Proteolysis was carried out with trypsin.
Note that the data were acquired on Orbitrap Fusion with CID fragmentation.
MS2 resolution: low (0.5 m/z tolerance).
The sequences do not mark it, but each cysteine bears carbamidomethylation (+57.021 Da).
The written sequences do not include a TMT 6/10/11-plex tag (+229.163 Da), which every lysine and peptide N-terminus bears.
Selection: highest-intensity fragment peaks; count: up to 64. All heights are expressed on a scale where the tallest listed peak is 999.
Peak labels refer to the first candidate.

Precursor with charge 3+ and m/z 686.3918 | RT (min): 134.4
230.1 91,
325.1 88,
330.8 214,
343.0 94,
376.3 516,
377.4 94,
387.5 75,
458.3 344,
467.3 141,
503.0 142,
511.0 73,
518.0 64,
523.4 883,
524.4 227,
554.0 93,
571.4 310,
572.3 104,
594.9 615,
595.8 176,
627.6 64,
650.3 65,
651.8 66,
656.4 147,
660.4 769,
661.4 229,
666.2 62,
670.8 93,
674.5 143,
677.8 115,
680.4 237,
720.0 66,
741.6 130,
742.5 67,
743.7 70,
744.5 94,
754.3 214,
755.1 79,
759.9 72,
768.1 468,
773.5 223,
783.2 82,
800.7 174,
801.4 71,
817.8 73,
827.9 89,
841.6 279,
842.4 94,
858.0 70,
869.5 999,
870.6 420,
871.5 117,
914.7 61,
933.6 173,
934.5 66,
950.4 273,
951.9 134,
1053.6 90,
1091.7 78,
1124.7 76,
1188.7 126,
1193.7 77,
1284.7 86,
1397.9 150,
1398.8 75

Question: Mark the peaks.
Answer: y1+ +K (376.3) | y2+ +F (523.4) | y3+ +H (660.4) | y3++ (330.8) | y4+ +L (773.5) | y4++ (387.5) | y5+ +C (933.6) | y5++ (467.3) | y6++ +A (503.0) | y7+ +S (1091.7) | y8+ +P (1188.7) | y8++ (594.9) | y12++ (800.7) | y13++ +D (858.0) | b2+ +LD (458.3) | b3+ +L (571.4) | b4++ +L (343.0) | b5+ +G (741.6) | b6+ +Q (869.5) | b8+ +PS (1053.6) | b9+ +A (1124.7) | b10+ +C (1284.7) | b11+ +L (1397.9) | b12++ +H (768.1) | b13++ +F (841.6) | b9-H2O++ (554.0) | parent-H2O+++ (680.4) | y1+ isotope (377.4) | y2+ isotope (524.4) | b3+ isotope (572.3) | y3+ isotope (661.4) | b5+ isotope (742.5) | b6+ isotope (870.6) | y5+ isotope (934.5) | b11+ isotope (1398.8)

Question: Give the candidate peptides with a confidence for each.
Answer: LDLLGQPSACLHFK (prob. 0.99)